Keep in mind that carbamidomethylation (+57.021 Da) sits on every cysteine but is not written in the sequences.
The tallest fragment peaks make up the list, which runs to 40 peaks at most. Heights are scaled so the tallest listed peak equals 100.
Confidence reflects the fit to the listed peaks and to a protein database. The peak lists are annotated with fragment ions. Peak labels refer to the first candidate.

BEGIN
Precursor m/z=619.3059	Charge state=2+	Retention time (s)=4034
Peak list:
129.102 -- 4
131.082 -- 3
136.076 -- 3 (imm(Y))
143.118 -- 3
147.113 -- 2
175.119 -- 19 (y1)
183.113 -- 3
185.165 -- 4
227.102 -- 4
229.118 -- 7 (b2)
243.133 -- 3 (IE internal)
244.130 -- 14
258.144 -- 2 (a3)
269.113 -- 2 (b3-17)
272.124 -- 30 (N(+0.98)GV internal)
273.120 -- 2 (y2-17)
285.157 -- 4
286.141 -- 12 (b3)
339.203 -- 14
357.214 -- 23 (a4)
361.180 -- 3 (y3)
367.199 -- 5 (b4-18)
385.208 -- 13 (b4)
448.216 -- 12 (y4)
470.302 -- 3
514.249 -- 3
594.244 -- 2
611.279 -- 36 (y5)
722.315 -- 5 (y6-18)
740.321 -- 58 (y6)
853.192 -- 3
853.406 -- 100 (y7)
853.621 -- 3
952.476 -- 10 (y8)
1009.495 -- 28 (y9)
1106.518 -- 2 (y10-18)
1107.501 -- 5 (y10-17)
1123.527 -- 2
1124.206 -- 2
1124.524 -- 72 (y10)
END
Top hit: IN(+0.98)GVIEYSADR (99%)
Modifications: deamidation on N2
Monoisotopic mass: 1236.5986 Da
Precursor mass error: -1.1 ppm
Intensity explained: 86%
Bonds covered: 9 of 10
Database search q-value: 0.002
Protein: Vitellogenin (RvY_01073-1, A0A1D1UL42)
Observed mass: 1236.597 Da
Order taken from the database: A9-D10

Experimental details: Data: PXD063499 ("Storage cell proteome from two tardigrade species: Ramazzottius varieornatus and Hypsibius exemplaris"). The study covers Ramazzottius varieornatus and Hypsibius exemplaris. Recorded for this sample: material: storage cells; treatment: starved 48 h. enzyme=trypsin. Fragment spectra were generated by HCD and measured on Orbitrap Exploris 480.